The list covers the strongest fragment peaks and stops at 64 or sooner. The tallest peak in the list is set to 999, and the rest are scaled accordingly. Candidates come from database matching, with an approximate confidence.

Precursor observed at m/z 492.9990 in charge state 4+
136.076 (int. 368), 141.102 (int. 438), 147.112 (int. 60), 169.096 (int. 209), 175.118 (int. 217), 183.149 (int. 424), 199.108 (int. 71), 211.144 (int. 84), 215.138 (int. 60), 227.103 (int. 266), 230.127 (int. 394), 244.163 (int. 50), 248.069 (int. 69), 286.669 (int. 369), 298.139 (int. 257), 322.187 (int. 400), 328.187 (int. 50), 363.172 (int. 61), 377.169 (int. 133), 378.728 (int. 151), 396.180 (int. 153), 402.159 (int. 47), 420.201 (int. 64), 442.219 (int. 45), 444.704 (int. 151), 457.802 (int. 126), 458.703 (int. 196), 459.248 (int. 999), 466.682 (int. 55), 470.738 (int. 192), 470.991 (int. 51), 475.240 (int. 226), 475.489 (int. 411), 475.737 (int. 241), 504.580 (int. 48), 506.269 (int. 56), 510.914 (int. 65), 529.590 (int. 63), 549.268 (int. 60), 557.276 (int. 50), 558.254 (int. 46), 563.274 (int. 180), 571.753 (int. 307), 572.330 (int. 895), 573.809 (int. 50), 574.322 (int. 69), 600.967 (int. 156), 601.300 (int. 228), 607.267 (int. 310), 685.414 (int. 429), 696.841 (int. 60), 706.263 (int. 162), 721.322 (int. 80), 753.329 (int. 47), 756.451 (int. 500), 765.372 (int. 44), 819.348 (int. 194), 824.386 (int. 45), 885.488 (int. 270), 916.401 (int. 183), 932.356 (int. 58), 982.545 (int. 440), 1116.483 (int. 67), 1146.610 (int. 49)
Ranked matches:
1. APLTGHSC[+57.0215]YPEALLHFR [0.99]
Monoisotopic mass: 1967.9676 Da | Error: -0.4 ppm | Intensity explained: 76% | Backbone bonds with an ion: 14 of 16 | Protein match: Legumain (LGMN, Q99538) | Residues whose order the peaks leave open: S7-Y9
Peak identities: 136.076 [Y immonium] | 141.102 [a2] | 169.096 [b2] | 175.118 [y1] | 183.149 [internal-PL-28] | 199.108 [internal-PE-28] | 211.144 [internal-PL] | 215.138 [internal-LT] | 227.103 [internal-PE] | 230.127 [y3^2+] | 248.069 [internal-SC[+57.0215]] | 286.669 [y4^2+] | 298.139 [internal-PEA] | 322.187 [y2] | 328.187 [y8^3+] | 378.728 [y6^2+] | 442.219 [y3-17] | 459.248 [y3] | 475.240 [y16^4+] | 475.489 [y16^4+ isotope] | 475.737 [y16^4+ 2nd isotope] | 506.269 [internal-PLTGH] | 529.590 [y13^3+] | 563.274 [y14^3+] | 572.330 [y4] | 600.967 [y15^3+] | 601.300 [y15^3+ isotope] | 607.267 [b11^2+] | 685.414 [y5] | 696.841 [y11^2+] | 756.451 [y6] | 765.372 [y12^2+] | 885.488 [y7] | 982.545 [y8]

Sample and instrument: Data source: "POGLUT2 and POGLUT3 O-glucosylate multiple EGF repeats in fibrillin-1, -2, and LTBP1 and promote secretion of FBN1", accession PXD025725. Source species: Homo sapiens. Experimental condition: strain: HEK293T; material: recombinant protein purified from conditioned medium; genotype: POGLUT2 and POGLUT3 double knockout; protein: FBN2 N-terminal fragment. Proteins were digested with trypsin. Measured on Q Exactive (HCD).